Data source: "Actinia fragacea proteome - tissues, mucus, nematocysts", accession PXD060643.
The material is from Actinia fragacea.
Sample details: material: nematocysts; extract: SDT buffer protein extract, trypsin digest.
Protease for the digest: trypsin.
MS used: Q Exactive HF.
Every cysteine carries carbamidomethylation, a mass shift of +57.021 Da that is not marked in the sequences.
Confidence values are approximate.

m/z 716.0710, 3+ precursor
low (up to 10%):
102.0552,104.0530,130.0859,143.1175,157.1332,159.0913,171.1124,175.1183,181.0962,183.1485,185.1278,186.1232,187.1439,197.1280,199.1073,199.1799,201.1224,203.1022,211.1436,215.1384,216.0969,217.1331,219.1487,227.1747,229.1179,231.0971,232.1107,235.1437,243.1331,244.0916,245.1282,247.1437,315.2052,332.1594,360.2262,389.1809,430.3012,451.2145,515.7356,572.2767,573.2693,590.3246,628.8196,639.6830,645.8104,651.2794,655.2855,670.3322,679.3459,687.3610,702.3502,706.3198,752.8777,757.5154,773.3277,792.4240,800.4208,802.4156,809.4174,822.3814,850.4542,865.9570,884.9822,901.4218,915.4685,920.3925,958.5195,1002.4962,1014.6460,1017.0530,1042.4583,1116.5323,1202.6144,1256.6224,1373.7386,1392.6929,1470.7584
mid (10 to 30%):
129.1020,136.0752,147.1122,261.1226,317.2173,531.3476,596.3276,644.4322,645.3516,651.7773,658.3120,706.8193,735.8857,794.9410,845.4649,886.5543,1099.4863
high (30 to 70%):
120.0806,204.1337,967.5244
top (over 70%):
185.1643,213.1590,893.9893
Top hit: IVFPTSKDEDKELITIIGK
Confidence: confident
Alternative assignments: -
Elemental formula: C98H164N22O31; Calculated mass: 2145.1933 Da; Share of listed intensity explained: 65%; Cleavages seen: 16 of 18; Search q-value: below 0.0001; Observed mass: 2145.191 Da; Order not shown by the fragments: D8-D10
Peaks accounted for:
* 102.0552 = imm. E
* 120.0806 = imm. F
* 129.1020 = y1-18
* 130.0859 = y1-17
* 143.1175 = int. IG-28
* 147.1122 = y1
* 171.1124 = int. IG
* 181.0962 = int. PT-18
* 185.1643 = a2
* 186.1232 = y2-18
* 187.1439 = int. IT-28
* 197.1280 = int. IT-18
* 199.1073 = int. PT
* 199.1799 = int. LI-28
* 204.1337 = y2
* 213.1590 = b2
* 215.1384 = int. IT
* 217.1331 = int. FP-28
* 219.1487 = int. VF-28
* 227.1747 = int. LI
* 243.1331 = int. EL
* 245.1282 = int. FP
* 247.1437 = int. VF
* 317.2173 = y3
* 360.2262 = b3
* 430.3012 = y4
* 531.3476 = y5
* 596.3276 = y16^3
* 644.4322 = y6
* 645.3516 = b6
* 757.5154 = y7
* 794.9410 = y14^2
* 845.4649 = y15^2
* 884.9822 = y16-18^2
* 886.5543 = y8
* 893.9893 = y16^2
* 958.5195 = y17-18^2
* 967.5244 = y17^2
* 1014.6460 = y9
* 1017.0530 = y18^2
* 1373.7386 = y12